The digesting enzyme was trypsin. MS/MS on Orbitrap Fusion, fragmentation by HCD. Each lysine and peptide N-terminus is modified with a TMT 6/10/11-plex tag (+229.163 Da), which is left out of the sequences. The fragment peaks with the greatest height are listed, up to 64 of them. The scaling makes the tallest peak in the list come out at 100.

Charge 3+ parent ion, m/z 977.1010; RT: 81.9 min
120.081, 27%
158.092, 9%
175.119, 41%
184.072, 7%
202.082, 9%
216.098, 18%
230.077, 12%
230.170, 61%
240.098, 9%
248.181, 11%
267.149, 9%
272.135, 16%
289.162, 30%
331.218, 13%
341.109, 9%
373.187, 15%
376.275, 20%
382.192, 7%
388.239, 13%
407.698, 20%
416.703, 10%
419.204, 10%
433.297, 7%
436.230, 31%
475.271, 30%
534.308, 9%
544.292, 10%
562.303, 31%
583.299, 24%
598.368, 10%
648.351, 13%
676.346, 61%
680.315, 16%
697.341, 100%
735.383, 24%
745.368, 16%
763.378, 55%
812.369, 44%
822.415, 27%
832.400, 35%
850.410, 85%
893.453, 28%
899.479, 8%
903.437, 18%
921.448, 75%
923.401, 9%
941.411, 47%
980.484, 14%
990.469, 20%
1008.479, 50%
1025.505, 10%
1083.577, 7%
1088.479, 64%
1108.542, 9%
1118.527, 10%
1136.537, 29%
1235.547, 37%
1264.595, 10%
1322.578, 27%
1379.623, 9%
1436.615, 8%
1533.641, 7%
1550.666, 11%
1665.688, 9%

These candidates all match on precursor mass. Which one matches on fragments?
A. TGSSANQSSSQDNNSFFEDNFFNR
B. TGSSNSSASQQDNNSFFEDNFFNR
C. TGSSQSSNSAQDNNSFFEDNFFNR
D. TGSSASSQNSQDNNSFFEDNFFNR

Choose B, TGSSNSSASQQDNNSFFEDNFFNR.

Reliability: 99%
Peaks accounted for: y5+ (697.341), b7+ (850.410), b8+ (921.448), y8+ (1088.479), intact tag (230.170), b5+ (676.346), b6+ (763.378), b9+ (1008.479), y7+ (941.411), y6+ (812.369), y1+ (175.119), y9+ (1235.547), b7-H2O+ (832.400), y3+ (436.230), b4+ (562.303), b3+ (475.271), y2+ (289.162), b10+ (1136.537), a8+ (893.453), a7+ (822.415), y10+ (1322.578), imm. F (120.081), a6+ (735.383), y4+ (583.299), b9-H2O+ (990.469), b8-H2O+ (903.437), int. SQ (216.098), y5-NH3+ (680.315), y2-NH3+ (272.135), b6-H2O+ (745.368), a9+ (980.484), b2+ (388.239), b1+ (331.218), a5+ (648.351), int. DN (230.077), y12+ (1550.666), b4-H2O+ (544.292), b10-H2O+ (1118.527), y3-NH3+ (419.204), b11+ (1264.595), a10+ (1108.542), b12+ (1379.623), int. SN (202.082), y7-H2O+ (923.401), y1-NH3+ (158.092), y13+ (1665.688), a4+ (534.308), y11+ (1436.615), int. SN-H2O (184.072), y12-NH3+ (1533.641)